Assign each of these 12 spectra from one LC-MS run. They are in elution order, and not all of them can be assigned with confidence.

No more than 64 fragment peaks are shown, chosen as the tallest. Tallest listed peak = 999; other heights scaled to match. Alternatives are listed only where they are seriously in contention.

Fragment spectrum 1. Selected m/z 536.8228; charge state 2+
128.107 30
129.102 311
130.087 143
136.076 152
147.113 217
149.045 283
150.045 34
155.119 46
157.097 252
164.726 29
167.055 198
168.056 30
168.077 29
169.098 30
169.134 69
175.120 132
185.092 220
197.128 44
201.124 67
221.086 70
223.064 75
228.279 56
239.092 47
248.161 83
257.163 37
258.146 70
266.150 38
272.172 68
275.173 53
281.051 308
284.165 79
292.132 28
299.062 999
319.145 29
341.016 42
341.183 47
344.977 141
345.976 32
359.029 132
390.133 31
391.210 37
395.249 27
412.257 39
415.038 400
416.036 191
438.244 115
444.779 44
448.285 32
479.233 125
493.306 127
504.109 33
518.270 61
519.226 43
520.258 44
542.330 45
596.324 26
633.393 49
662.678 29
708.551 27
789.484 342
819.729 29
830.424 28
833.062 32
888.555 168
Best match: SPVGVK[Carbamidomethyl]TVTK
Confidence: 75%
Fragment assignments:
128.107 30 unknown
129.102 311 y1-H2O
130.087 143 y1-NH3
136.076 152 unknown
147.113 217 y1
149.045 283 unknown
150.045 34 unknown
155.119 46 unknown
157.097 252 a2
164.726 29 unknown
167.055 198 unknown
168.056 30 unknown
168.077 29 unknown
169.098 30 unknown
169.134 69 unknown
175.120 132 unknown
185.092 220 b2
197.128 44 unknown
201.124 67 unknown
221.086 70 unknown
223.064 75 unknown
228.279 56 unknown
239.092 47 unknown
248.161 83 y2
257.163 37 unknown
258.146 70 unknown
266.150 38 b3-H2O
272.172 68 unknown
275.173 53 unknown
281.051 308 unknown
284.165 79 unknown
292.132 28 unknown
299.062 999 unknown
319.145 29 unknown
341.016 42 unknown
341.183 47 b4
344.977 141 unknown
345.976 32 unknown
359.029 132 unknown
390.133 31 unknown
391.210 37 unknown
395.249 27 y7^2
412.257 39 unknown
415.038 400 unknown
416.036 191 unknown
438.244 115 unknown
444.779 44 y8^2
448.285 32 unknown
479.233 125 unknown
493.306 127 y9^2
504.109 33 unknown
518.270 61 unknown
519.226 43 unknown
520.258 44 unknown
542.330 45 unknown
596.324 26 unknown
633.393 49 y5
662.678 29 unknown
708.551 27 unknown
789.484 342 y7
819.729 29 unknown
830.424 28 unknown
833.062 32 unknown
888.555 168 y8

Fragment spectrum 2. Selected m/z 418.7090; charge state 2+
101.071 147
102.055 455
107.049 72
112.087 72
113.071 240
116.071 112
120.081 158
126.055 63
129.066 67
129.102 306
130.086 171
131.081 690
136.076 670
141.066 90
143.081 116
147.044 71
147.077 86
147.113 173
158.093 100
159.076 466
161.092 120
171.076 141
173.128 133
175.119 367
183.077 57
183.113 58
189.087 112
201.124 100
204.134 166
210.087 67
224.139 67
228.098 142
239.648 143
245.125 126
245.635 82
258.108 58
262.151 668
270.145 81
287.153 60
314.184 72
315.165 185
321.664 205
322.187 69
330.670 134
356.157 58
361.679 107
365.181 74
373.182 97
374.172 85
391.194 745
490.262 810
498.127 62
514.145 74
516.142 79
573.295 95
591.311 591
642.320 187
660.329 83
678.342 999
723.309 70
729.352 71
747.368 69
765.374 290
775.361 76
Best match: ASSTVESR
Confidence: 99%
Modifications: none; Theoretical neutral mass: 835.4036 Da
Fragment assignments:
101.071 147 unknown
102.055 455 immonium E
107.049 72 unknown
112.087 72 immonium R-NH3
113.071 240 unknown
116.071 112 unknown
120.081 158 unknown
126.055 63 unknown
129.066 67 unknown
129.102 306 unknown
130.086 171 unknown
131.081 690 a2
136.076 670 unknown
141.066 90 b2-H2O
143.081 116 unknown
147.044 71 unknown
147.077 86 unknown
147.113 173 unknown
158.093 100 y1-NH3
159.076 466 b2
161.092 120 int(ST-CO)
171.076 141 int(ST-H2O)
173.128 133 int(TV-CO)
175.119 367 y1
183.077 57 unknown
183.113 58 int(TV-H2O)
189.087 112 int(ST)
201.124 100 int(TV)
204.134 166 unknown
210.087 67 unknown
224.139 67 unknown
228.098 142 b3-H2O
239.648 143 unknown
245.125 126 y2-NH3
245.635 82 y4^2
258.108 58 unknown
262.151 668 y2
270.145 81 unknown
287.153 60 y5-H2O^2
314.184 72 unknown
315.165 185 unknown
321.664 205 unknown
322.187 69 unknown
330.670 134 y6-H2O^2
356.157 58 unknown
361.679 107 unknown
365.181 74 unknown
373.182 97 y3-H2O
374.172 85 unknown
391.194 745 y3
490.262 810 y4
498.127 62 unknown
514.145 74 unknown
516.142 79 unknown
573.295 95 y5-H2O
591.311 591 y5
642.320 187 unknown
660.329 83 y6-H2O
678.342 999 y6
723.309 70 unknown
729.352 71 unknown
747.368 69 y7-H2O
765.374 290 y7
775.361 76 unknown

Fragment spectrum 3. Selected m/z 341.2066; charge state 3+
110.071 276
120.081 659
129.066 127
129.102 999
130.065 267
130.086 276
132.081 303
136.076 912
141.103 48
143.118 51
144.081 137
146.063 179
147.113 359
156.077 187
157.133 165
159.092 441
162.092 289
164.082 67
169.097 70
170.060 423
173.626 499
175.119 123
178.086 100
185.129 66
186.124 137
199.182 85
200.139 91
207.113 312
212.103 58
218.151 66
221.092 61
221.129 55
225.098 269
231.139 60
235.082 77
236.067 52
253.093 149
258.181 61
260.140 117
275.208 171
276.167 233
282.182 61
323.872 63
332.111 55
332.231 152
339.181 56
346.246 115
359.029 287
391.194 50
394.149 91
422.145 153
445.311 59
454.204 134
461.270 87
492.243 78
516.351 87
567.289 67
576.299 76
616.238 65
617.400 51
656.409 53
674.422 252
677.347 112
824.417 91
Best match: LAYGTALK[Carbamidomethyl]K
Confidence: 70%
Fragment assignments:
110.071 276 unknown
120.081 659 unknown
129.066 127 unknown
129.102 999 y1-H2O
130.065 267 unknown
130.086 276 y1-NH3
132.081 303 unknown
136.076 912 immonium Y
141.103 48 unknown
143.118 51 unknown
144.081 137 unknown
146.063 179 unknown
147.113 359 y1
156.077 187 unknown
157.133 165 a2
159.092 441 unknown
162.092 289 unknown
164.082 67 unknown
169.097 70 unknown
170.060 423 unknown
173.626 499 unknown
175.119 123 unknown
178.086 100 unknown
185.129 66 b2
186.124 137 unknown
199.182 85 unknown
200.139 91 unknown
207.113 312 unknown
212.103 58 unknown
218.151 66 unknown
221.092 61 unknown
221.129 55 unknown
225.098 269 unknown
231.139 60 unknown
235.082 77 unknown
236.067 52 unknown
253.093 149 unknown
258.181 61 unknown
260.140 117 unknown
275.208 171 unknown
276.167 233 unknown
282.182 61 unknown
323.872 63 unknown
332.111 55 unknown
332.231 152 y2
339.181 56 unknown
346.246 115 unknown
359.029 287 unknown
391.194 50 unknown
394.149 91 unknown
422.145 153 unknown
445.311 59 y3
454.204 134 unknown
461.270 87 unknown
492.243 78 unknown
516.351 87 y4
567.289 67 unknown
576.299 76 unknown
616.238 65 unknown
617.400 51 y5
656.409 53 y6-H2O
674.422 252 y6
677.347 112 unknown
824.417 91 unknown

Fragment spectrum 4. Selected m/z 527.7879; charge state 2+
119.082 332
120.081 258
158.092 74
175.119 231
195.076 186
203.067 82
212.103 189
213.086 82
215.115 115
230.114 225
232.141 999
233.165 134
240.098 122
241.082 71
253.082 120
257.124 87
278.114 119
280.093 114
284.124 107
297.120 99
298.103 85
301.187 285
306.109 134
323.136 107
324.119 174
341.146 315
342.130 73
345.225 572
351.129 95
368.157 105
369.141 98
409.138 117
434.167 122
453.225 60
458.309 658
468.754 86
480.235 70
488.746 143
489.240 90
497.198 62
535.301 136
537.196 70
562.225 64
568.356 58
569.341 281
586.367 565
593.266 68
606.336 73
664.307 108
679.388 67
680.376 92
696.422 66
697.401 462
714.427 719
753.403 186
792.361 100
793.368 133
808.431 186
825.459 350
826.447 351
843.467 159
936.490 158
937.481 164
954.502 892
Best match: TQE[Dehydrated]QQLIGR
Confidence: 85%
Modifications: dehydration on E3; Theoretical neutral mass: 1053.5567 Da
Fragment assignments:
119.082 332 unknown
120.081 258 unknown
158.092 74 y1-NH3
175.119 231 y1
195.076 186 unknown
203.067 82 unknown
212.103 189 b2-H2O
213.086 82 b2-NH3
215.115 115 y2-NH3
230.114 225 b2
232.141 999 y2
233.165 134 unknown
240.098 122 int(QE[Dehydrated])
241.082 71 unknown
253.082 120 unknown
257.124 87 int(QQ)
278.114 119 unknown
280.093 114 unknown
284.124 107 unknown
297.120 99 unknown
298.103 85 unknown
301.187 285 unknown
306.109 134 unknown
323.136 107 b3-H2O
324.119 174 b3-NH3
341.146 315 b3
342.130 73 unknown
345.225 572 y3
351.129 95 unknown
368.157 105 int(QE[Dehydrated]Q)
369.141 98 unknown
409.138 117 unknown
434.167 122 unknown
453.225 60 unknown
458.309 658 y4
468.754 86 y8-NH3^2
480.235 70 unknown
488.746 143 unknown
489.240 90 unknown
497.198 62 unknown
535.301 136 unknown
537.196 70 unknown
562.225 64 unknown
568.356 58 unknown
569.341 281 y5-NH3
586.367 565 y5
593.266 68 unknown
606.336 73 unknown
664.307 108 unknown
679.388 67 unknown
680.376 92 unknown
696.422 66 unknown
697.401 462 y6-NH3
714.427 719 y6
753.403 186 unknown
792.361 100 unknown
793.368 133 unknown
808.431 186 y7-NH3
825.459 350 y7
826.447 351 unknown
843.467 159 unknown
936.490 158 y8-NH3
937.481 164 unknown
954.502 892 unknown

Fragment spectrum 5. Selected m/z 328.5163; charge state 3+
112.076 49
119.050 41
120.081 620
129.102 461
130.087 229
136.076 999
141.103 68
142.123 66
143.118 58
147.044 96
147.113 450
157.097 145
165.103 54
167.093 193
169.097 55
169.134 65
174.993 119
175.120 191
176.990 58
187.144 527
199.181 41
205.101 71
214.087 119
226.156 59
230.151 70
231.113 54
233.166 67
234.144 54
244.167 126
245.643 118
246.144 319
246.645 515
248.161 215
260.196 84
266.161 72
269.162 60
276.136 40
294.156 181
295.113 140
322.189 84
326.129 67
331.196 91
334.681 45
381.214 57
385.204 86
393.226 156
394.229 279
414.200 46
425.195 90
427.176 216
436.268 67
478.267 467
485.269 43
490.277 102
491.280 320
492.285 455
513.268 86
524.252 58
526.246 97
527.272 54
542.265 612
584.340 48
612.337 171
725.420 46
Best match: TITMH[Carbamidomethyl]VPK
Confidence: 35%
Fragment assignments:
112.076 49 unknown
119.050 41 unknown
120.081 620 unknown
129.102 461 y1-H2O
130.087 229 y1-NH3
136.076 999 unknown
141.103 68 unknown
142.123 66 unknown
143.118 58 unknown
147.044 96 unknown
147.113 450 y1
157.097 145 unknown
165.103 54 unknown
167.093 193 unknown
169.097 55 unknown
169.134 65 unknown
174.993 119 unknown
175.120 191 unknown
176.990 58 unknown
187.144 527 a2
199.181 41 unknown
205.101 71 unknown
214.087 119 unknown
226.156 59 y2-H2O
230.151 70 unknown
231.113 54 unknown
233.166 67 unknown
234.144 54 unknown
244.167 126 y2
245.643 118 unknown
246.144 319 unknown
246.645 515 unknown
248.161 215 unknown
260.196 84 unknown
266.161 72 unknown
269.162 60 y4^2
276.136 40 unknown
294.156 181 unknown
295.113 140 unknown
322.189 84 unknown
326.129 67 unknown
331.196 91 unknown
334.681 45 y5^2
381.214 57 unknown
385.204 86 y6^2
393.226 156 unknown
394.229 279 unknown
414.200 46 unknown
425.195 90 unknown
427.176 216 unknown
436.268 67 unknown
478.267 467 unknown
485.269 43 unknown
490.277 102 unknown
491.280 320 unknown
492.285 455 unknown
513.268 86 unknown
524.252 58 unknown
526.246 97 unknown
527.272 54 unknown
542.265 612 unknown
584.340 48 unknown
612.337 171 unknown
725.420 46 unknown

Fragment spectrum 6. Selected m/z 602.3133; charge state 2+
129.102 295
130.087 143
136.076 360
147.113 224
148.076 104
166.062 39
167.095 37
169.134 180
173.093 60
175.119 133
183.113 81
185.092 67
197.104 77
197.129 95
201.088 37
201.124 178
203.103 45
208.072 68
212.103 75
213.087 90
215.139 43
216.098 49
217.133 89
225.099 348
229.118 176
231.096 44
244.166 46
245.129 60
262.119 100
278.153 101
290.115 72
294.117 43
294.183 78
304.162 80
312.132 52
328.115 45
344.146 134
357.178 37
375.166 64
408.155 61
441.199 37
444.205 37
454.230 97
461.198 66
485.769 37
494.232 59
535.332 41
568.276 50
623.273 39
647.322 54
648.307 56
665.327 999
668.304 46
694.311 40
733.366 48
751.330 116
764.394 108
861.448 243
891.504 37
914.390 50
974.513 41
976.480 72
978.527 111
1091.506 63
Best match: SHSIQDLQFK picked at isotope +1
Confidence: 99%
Modifications: none; Theoretical neutral mass: 1201.6091 Da
Fragment assignments:
129.102 295 y1-H2O
130.087 143 y1-NH3
136.076 360 unknown
147.113 224 y1
148.076 104 unknown
166.062 39 unknown
167.095 37 unknown
169.134 180 unknown
173.093 60 unknown
175.119 133 unknown
183.113 81 unknown
185.092 67 unknown
197.104 77 a2
197.129 95 unknown
201.088 37 unknown
201.124 178 unknown
203.103 45 unknown
208.072 68 unknown
212.103 75 unknown
213.087 90 unknown
215.139 43 unknown
216.098 49 unknown
217.133 89 unknown
225.099 348 b2
229.118 176 unknown
231.096 44 unknown
244.166 46 unknown
245.129 60 unknown
262.119 100 unknown
278.153 101 unknown
290.115 72 unknown
294.117 43 b3-H2O
294.183 78 y2
304.162 80 unknown
312.132 52 b3
328.115 45 unknown
344.146 134 unknown
357.178 37 unknown
375.166 64 unknown
408.155 61 unknown
441.199 37 unknown
444.205 37 unknown
454.230 97 unknown
461.198 66 unknown
485.769 37 unknown
494.232 59 unknown
535.332 41 y4
568.276 50 unknown
623.273 39 unknown
647.322 54 unknown
648.307 56 unknown
665.327 999 unknown
668.304 46 b6
694.311 40 unknown
733.366 48 unknown
751.330 116 unknown
764.394 108 unknown
861.448 243 unknown
891.504 37 y7
914.390 50 unknown
974.513 41 unknown
976.480 72 unknown
978.527 111 y8
1091.506 63 unknown

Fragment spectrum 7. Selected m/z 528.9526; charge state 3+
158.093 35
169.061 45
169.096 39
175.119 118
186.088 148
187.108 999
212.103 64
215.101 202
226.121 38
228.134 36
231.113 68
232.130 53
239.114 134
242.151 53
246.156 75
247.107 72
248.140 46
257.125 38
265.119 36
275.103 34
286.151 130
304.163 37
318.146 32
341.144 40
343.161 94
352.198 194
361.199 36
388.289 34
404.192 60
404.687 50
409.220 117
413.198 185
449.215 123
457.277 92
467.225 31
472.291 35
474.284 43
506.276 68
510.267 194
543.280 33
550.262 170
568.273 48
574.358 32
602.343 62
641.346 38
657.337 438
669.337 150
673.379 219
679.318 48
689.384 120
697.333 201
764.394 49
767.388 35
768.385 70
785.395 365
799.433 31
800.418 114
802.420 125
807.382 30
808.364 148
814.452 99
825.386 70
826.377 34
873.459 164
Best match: THLPGYVQN[Deamidated]ADKLK
Confidence: 85%
Modifications: deamidation on N9; Theoretical neutral mass: 1583.8308 Da
Fragment assignments:
158.093 35 unknown
169.061 45 unknown
169.096 39 unknown
175.119 118 unknown
186.088 148 unknown
187.108 999 unknown
212.103 64 unknown
215.101 202 unknown
226.121 38 unknown
228.134 36 unknown
231.113 68 unknown
232.130 53 unknown
239.114 134 b2
242.151 53 unknown
246.156 75 unknown
247.107 72 unknown
248.140 46 unknown
257.125 38 unknown
265.119 36 unknown
275.103 34 unknown
286.151 130 unknown
304.163 37 unknown
318.146 32 unknown
341.144 40 unknown
343.161 94 unknown
352.198 194 b3
361.199 36 unknown
388.289 34 y3
404.192 60 unknown
404.687 50 unknown
409.220 117 y7^2
413.198 185 unknown
449.215 123 unknown
457.277 92 unknown
467.225 31 unknown
472.291 35 unknown
474.284 43 unknown
506.276 68 b5
510.267 194 unknown
543.280 33 unknown
550.262 170 unknown
568.273 48 unknown
574.358 32 y5
602.343 62 unknown
641.346 38 a6
657.337 438 unknown
669.337 150 b6
673.379 219 unknown
679.318 48 unknown
689.384 120 y6
697.333 201 unknown
764.394 49 unknown
767.388 35 unknown
768.385 70 unknown
785.395 365 unknown
799.433 31 y7-H2O
800.418 114 y7-NH3
802.420 125 unknown
807.382 30 unknown
808.364 148 unknown
814.452 99 unknown
825.386 70 unknown
826.377 34 unknown
873.459 164 unknown

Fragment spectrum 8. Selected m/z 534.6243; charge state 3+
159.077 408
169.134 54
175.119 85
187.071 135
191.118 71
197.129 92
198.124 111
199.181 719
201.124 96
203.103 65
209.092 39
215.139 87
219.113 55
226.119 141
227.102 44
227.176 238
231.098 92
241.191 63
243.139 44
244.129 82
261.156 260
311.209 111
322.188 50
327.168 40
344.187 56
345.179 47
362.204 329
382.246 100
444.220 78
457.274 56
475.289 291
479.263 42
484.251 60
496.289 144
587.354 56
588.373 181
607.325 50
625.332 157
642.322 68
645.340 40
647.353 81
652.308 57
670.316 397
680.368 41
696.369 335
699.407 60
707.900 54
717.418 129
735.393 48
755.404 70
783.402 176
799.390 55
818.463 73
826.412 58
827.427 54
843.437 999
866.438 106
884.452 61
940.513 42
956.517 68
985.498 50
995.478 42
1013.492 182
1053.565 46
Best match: DATRPELTEILTNK picked at isotope +1
Confidence: 99%
Modifications: none; Theoretical neutral mass: 1599.8468 Da
Fragment assignments:
159.077 408 a2
169.134 54 unknown
175.119 85 unknown
187.071 135 b2
191.118 71 unknown
197.129 92 unknown
198.124 111 unknown
199.181 719 unknown
201.124 96 unknown
203.103 65 unknown
209.092 39 unknown
215.139 87 unknown
219.113 55 unknown
226.119 141 unknown
227.102 44 unknown
227.176 238 unknown
231.098 92 unknown
241.191 63 unknown
243.139 44 unknown
244.129 82 y2-NH3
261.156 260 y2
311.209 111 unknown
322.188 50 unknown
327.168 40 unknown
344.187 56 unknown
345.179 47 y3-NH3
362.204 329 y3
382.246 100 unknown
444.220 78 b4
457.274 56 y4-H2O
475.289 291 y4
479.263 42 unknown
484.251 60 int(TRPE)
496.289 144 int(RPEL)
587.354 56 unknown
588.373 181 y5
607.325 50 unknown
625.332 157 unknown
642.322 68 a6
645.340 40 unknown
647.353 81 unknown
652.308 57 b6-H2O
670.316 397 b6
680.368 41 unknown
696.369 335 unknown
699.407 60 y6-H2O
707.900 54 y12^2
717.418 129 y6
735.393 48 unknown
755.404 70 a7
783.402 176 b7
799.390 55 unknown
818.463 73 y7
826.412 58 unknown
827.427 54 unknown
843.437 999 unknown
866.438 106 b8-H2O
884.452 61 b8
940.513 42 unknown
956.517 68 unknown
985.498 50 a9
995.478 42 b9-H2O
1013.492 182 b9
1053.565 46 unknown

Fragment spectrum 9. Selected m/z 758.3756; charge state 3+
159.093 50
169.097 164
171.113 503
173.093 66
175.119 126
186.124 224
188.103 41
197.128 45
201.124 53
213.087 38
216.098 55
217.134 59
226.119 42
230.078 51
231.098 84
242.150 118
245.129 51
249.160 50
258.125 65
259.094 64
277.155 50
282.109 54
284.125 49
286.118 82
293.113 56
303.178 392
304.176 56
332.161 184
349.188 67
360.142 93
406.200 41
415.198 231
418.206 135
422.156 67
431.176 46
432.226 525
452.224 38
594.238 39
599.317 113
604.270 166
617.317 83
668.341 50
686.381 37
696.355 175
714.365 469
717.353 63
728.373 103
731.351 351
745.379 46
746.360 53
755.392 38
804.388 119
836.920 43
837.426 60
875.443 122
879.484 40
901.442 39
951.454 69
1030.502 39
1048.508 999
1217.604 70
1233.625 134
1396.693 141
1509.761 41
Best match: VAATEEYLYK[Carboxymethyl]PFSIGENGAR
Confidence: 30%
Fragment assignments:
159.093 50 unknown
169.097 164 unknown
171.113 503 b2
173.093 66 unknown
175.119 126 y1
186.124 224 unknown
188.103 41 unknown
197.128 45 unknown
201.124 53 unknown
213.087 38 unknown
216.098 55 unknown
217.134 59 unknown
226.119 42 unknown
230.078 51 unknown
231.098 84 unknown
242.150 118 b3
245.129 51 unknown
249.160 50 unknown
258.125 65 unknown
259.094 64 unknown
277.155 50 unknown
282.109 54 unknown
284.125 49 unknown
286.118 82 unknown
293.113 56 unknown
303.178 392 y3
304.176 56 unknown
332.161 184 int(PFS)
349.188 67 unknown
360.142 93 int(TEE)
406.200 41 int(EYL)
415.198 231 unknown
418.206 135 unknown
422.156 67 int(EEY)
431.176 46 int(ATEE)
432.226 525 unknown
452.224 38 unknown
594.238 39 unknown
599.317 113 unknown
604.270 166 unknown
617.317 83 y11^2
668.341 50 unknown
686.381 37 unknown
696.355 175 unknown
714.365 469 unknown
717.353 63 unknown
728.373 103 unknown
731.351 351 unknown
745.379 46 unknown
746.360 53 unknown
755.392 38 y13^2
804.388 119 unknown
836.920 43 y14^2
837.426 60 y14^2 isotope
875.443 122 unknown
879.484 40 unknown
901.442 39 y15^2
951.454 69 unknown
1030.502 39 y10-NH3
1048.508 999 unknown
1217.604 70 unknown
1233.625 134 y11
1396.693 141 y12
1509.761 41 y13

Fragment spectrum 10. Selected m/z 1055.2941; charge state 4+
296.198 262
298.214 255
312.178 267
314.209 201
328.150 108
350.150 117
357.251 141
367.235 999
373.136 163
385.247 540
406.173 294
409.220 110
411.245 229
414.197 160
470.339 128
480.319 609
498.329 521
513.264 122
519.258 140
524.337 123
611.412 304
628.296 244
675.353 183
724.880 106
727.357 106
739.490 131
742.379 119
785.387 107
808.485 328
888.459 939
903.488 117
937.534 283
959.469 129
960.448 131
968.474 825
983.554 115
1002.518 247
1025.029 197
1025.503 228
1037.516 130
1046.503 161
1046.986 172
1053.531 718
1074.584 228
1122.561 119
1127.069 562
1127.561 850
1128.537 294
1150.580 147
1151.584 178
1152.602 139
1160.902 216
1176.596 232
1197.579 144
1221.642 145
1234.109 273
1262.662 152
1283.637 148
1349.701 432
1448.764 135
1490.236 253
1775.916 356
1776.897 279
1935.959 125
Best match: AIISLLQN[Deamidated]EQKPSTQVDVFGIC[Carbamidomethyl]PTEVSTSHEGGAVIVHR
Confidence: 70%
Other candidates: AIISLLQ[Deamidated]NEQKPSTQVDVFGIC[Carbamidomethyl]PTEVSTSHEGGAVIVHR (confidence 10%); AIISLLQNEQKPSTQVDVFGIC[Carbamidomethyl]PTEVSTSHEGGAVIVHR picked at isotope +1 (confidence 10%)
Fragment assignments (best match):
296.198 262 int(IIS-H2O)
298.214 255 b3
312.178 267 y2
314.209 201 int(IIS)
328.150 108 int(PTE)
350.150 117 unknown
357.251 141 a4
367.235 999 b4-H2O
373.136 163 int(QN[Deamidated]E)
385.247 540 b4
406.173 294 unknown
409.220 110 unknown
411.245 229 y3
414.197 160 int(PSTQ)
470.339 128 a5
480.319 609 b5-H2O
498.329 521 b5
513.264 122 unknown
519.258 140 unknown
524.337 123 y4
611.412 304 b6
628.296 244 int(PSTQVD)
675.353 183 y13^2
724.880 106 y14^2
727.357 106 unknown
739.490 131 unknown
742.379 119 unknown
785.387 107 unknown
808.485 328 y8
888.459 939 y17^2
903.488 117 unknown
937.534 283 y9
959.469 129 y18-H2O^2
960.448 131 unknown
968.474 825 y18^2
983.554 115 b9
1002.518 247 unknown
1025.029 197 y19^2
1025.503 228 unknown
1037.516 130 unknown
1046.503 161 unknown
1046.986 172 unknown
1053.531 718 y20^2
1074.584 228 y10
1122.561 119 unknown
1127.069 562 y21^2
1127.561 850 y21^2 isotope
1128.537 294 unknown
1150.580 147 unknown
1151.584 178 unknown
1152.602 139 unknown
1160.902 216 unknown
1176.596 232 y22^2
1197.579 144 unknown
1221.642 145 unknown
1234.109 273 y23^2
1262.662 152 y12
1283.637 148 y24^2
1349.701 432 y13
1448.764 135 y14
1490.236 253 y28^2
1775.916 356 y17
1776.897 279 unknown
1935.959 125 y18

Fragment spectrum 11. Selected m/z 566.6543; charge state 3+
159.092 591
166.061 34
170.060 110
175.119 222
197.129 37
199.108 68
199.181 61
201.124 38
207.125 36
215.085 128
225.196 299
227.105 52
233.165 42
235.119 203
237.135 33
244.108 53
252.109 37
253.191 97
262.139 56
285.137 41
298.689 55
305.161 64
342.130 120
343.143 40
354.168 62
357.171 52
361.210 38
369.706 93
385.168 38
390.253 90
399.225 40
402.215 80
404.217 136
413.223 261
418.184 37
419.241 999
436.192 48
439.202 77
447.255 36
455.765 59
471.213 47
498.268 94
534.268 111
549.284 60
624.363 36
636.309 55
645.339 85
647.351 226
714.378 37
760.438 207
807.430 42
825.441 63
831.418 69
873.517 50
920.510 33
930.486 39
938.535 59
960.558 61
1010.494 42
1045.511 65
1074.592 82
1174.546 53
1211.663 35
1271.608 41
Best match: [Delta:H(2)C(2)]-ILHPHNSLLLDPFR
Confidence: 90%
Modifications: an acetaldehyde adduct on the N-terminus; Theoretical neutral mass: 1696.9413 Da
Fragment assignments:
159.092 591 unknown
166.061 34 unknown
170.060 110 unknown
175.119 222 y1
197.129 37 unknown
199.108 68 unknown
199.181 61 unknown
201.124 38 int(SL)
207.125 36 int(HP-CO)
215.085 128 unknown
225.196 299 a2
227.105 52 unknown
233.165 42 unknown
235.119 203 int(HP)
237.135 33 unknown
244.108 53 unknown
252.109 37 int(HN)
253.191 97 b2
262.139 56 unknown
285.137 41 unknown
298.689 55 unknown
305.161 64 y2-NH3
342.130 120 unknown
343.143 40 unknown
354.168 62 unknown
357.171 52 unknown
361.210 38 unknown
369.706 93 b6^2
385.168 38 unknown
390.253 90 b3
399.225 40 unknown
402.215 80 y3-NH3
404.217 136 b7-H2O^2
413.223 261 b7^2
418.184 37 unknown
419.241 999 y3
436.192 48 int(PHNS)
439.202 77 unknown
447.255 36 unknown
455.765 59 unknown
471.213 47 unknown
498.268 94 unknown
534.268 111 y4
549.284 60 unknown
624.363 36 b5
636.309 55 unknown
645.339 85 unknown
647.351 226 y5
714.378 37 y12-H2O^2
760.438 207 y6
807.430 42 b7-H2O
825.441 63 b7
831.418 69 unknown
873.517 50 y7
920.510 33 b8-H2O
930.486 39 unknown
938.535 59 unknown
960.558 61 y8
1010.494 42 unknown
1045.511 65 unknown
1074.592 82 y9
1174.546 53 unknown
1211.663 35 y10
1271.608 41 unknown

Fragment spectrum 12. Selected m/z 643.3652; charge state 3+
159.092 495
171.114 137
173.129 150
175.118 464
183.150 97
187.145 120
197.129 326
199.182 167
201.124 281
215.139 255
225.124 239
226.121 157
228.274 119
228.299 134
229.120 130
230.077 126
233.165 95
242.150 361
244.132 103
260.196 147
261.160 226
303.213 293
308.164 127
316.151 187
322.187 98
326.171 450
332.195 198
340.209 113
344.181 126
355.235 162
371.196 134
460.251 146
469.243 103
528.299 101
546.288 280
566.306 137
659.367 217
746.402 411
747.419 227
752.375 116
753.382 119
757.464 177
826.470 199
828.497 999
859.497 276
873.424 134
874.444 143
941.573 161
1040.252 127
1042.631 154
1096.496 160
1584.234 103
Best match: LQIQITELELSLDVANK picked at isotope +1
Confidence: 99%
Modifications: none; Theoretical neutral mass: 1926.0674 Da
Fragment assignments:
159.092 495 unknown
171.114 137 unknown
173.129 150 unknown
175.118 464 unknown
183.150 97 unknown
187.145 120 unknown
197.129 326 unknown
199.182 167 unknown
201.124 281 unknown
215.139 255 unknown
225.124 239 b2-NH3
226.121 157 unknown
228.274 119 unknown
228.299 134 unknown
229.120 130 unknown
230.077 126 unknown
233.165 95 unknown
242.150 361 b2
244.132 103 y2-NH3
260.196 147 unknown
261.160 226 y2
303.213 293 unknown
308.164 127 unknown
316.151 187 int(SLD)
322.187 98 unknown
326.171 450 int(ITE-H2O)
332.195 198 y3
340.209 113 unknown
344.181 126 int(ITE)
355.235 162 b3
371.196 134 unknown
460.251 146 unknown
469.243 103 unknown
528.299 101 unknown
546.288 280 y5
566.306 137 unknown
659.367 217 y6
746.402 411 y7
747.419 227 unknown
752.375 116 unknown
753.382 119 unknown
757.464 177 unknown
826.470 199 b7
828.497 999 unknown
859.497 276 y8
873.424 134 unknown
874.444 143 unknown
941.573 161 unknown
1040.252 127 unknown
1042.631 154 unknown
1096.496 160 unknown
1584.234 103 unknown

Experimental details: Organism: Bombyx mori. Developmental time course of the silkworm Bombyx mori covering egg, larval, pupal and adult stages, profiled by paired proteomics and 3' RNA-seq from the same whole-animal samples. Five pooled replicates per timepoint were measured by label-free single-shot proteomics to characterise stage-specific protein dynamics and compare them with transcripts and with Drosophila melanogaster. Experimental condition: material: whole animal; time: egg, freshly laid (white); stage: egg. Digestion was done with trypsin. Peptides were fragmented with HCD and the spectra were recorded on Orbitrap Exploris 480.